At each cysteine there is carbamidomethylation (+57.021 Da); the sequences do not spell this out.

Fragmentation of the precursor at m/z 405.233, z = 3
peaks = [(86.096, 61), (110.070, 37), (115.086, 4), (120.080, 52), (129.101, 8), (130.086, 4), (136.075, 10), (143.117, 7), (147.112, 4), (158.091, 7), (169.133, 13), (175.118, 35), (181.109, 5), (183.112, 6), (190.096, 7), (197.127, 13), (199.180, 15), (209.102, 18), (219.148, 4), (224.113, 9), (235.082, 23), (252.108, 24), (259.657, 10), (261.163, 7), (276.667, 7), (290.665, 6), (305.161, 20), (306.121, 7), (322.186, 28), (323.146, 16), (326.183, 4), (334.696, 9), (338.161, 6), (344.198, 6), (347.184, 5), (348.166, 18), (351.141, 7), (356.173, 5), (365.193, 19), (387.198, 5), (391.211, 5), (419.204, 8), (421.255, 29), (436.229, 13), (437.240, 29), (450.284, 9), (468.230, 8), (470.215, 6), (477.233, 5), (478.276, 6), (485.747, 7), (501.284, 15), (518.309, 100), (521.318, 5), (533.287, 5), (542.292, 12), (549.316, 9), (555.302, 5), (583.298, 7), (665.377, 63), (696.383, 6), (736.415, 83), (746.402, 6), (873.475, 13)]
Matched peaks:
| m/z | ion |
|---|---|
| 86.096 | imm. L/I |
| 110.070 | imm. H |
| 120.080 | imm. F |
| 158.091 | y1-NH3 |
| 169.133 | internal PV-CO |
| 175.118 | y1 |
| 181.109 | internal HA-CO |
| 197.127 | internal PV |
| 199.180 | a2 |
| 209.102 | internal HA |
| 224.113 | internal NH-CO |
| 252.108 | internal NH |
| 259.657 | y4++ |
| 305.161 | y2-NH3 |
| 322.186 | y2 |
| 323.146 | internal NHA |
| 344.198 | internal FPV |
| 356.173 | internal HAF |
| 365.193 | internal LNH |
| 421.255 | y3 |
| 436.229 | internal LNHA |
| 437.240 | y7++ |
| 450.284 | a4 |
| 470.215 | internal NHAF |
| 478.276 | b4 |
| 485.747 | y8-NH3++ |
| 501.284 | y4-NH3 |
| 518.309 | y4 |
| 521.318 | a5 |
| 542.292 | y9-NH3++ |
| 549.316 | b5 |
| 665.377 | y5 |
| 696.383 | b6 |
| 736.415 | y6 |
| 873.475 | y7 |
Possible identities: {"ILNHAFPVFR": "very high, 99%"}
PTMs: none; Elemental formula: C59H88N16O12; Protein match: DNA double-strand break repair rad50 ATPase (TGME49_235398, S8ETI9); Neutral mass: 1212.677 Da; Residues whose order the peaks leave open: I1-N3

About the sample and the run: Taxon: Toxoplasma gondii ME49. Sample details: strain: ME49; extract: in-gel tryptic digest. The proteins had been digested by trypsin. Recorded on Orbitrap Eclipse.